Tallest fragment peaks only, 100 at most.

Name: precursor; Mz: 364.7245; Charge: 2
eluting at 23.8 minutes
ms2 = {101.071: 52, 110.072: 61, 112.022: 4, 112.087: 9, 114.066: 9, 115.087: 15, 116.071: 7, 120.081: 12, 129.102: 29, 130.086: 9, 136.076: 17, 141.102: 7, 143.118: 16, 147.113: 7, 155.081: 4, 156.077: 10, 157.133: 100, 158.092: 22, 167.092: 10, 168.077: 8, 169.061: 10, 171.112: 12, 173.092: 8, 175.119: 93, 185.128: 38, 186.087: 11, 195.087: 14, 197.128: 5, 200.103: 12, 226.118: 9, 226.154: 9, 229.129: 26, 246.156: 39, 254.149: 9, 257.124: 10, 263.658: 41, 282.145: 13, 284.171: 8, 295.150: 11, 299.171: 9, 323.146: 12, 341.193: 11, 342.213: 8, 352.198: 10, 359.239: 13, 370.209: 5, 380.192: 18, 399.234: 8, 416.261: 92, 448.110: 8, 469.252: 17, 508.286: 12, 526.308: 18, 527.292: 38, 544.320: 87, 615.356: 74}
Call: LAQGLAR, high
PTMs: none; Share of listed intensity explained: 64%; Bond coverage: 6 of 6; From protein: Cyclic nucleotide-binding domain (cNMP-BD) protein (Synpcc7942_1243, Q31NU6); Precursor neutral mass: 727.434 Da
Fragment ions:
| m/z | ion |
|---|---|
| 175.119 | y1 |
| 246.156 | y2 |
| 359.239 | y3 |
| 416.261 | y4 |
| 544.320 | y5 |
| 615.356 | y6 |
| 185.128 | b2 |
| 370.209 | b4 |
| 158.092 | y1-NH3 |
| 229.129 | y2-NH3 |
| 342.213 | y3-NH3 |
| 399.234 | y4-NH3 |
| 527.292 | y5-NH3 |
| 352.198 | b4-H2O |
| 157.133 | a2 |
| 143.118 | GL-CO internal |
| 171.112 | GL internal |
| 186.087 | QG internal |
| 200.103 | AQ internal |
| 257.124 | AQG internal |
| 299.171 | QGL internal |
| 101.071 | imm Q |
| 112.087 | imm R-NH3 |

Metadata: The sample comes from Synechococcus elongatus PCC 7942 = FACHB-805. Sample details: strain: PCC 7942; material: isolated thylakoid membranes; genotype: wild type; medium: BG11; treatment: growth light (40 µmol photons m-2 s-1); time: 14 days. Enzyme: trypsin. MS used: Q Exactive.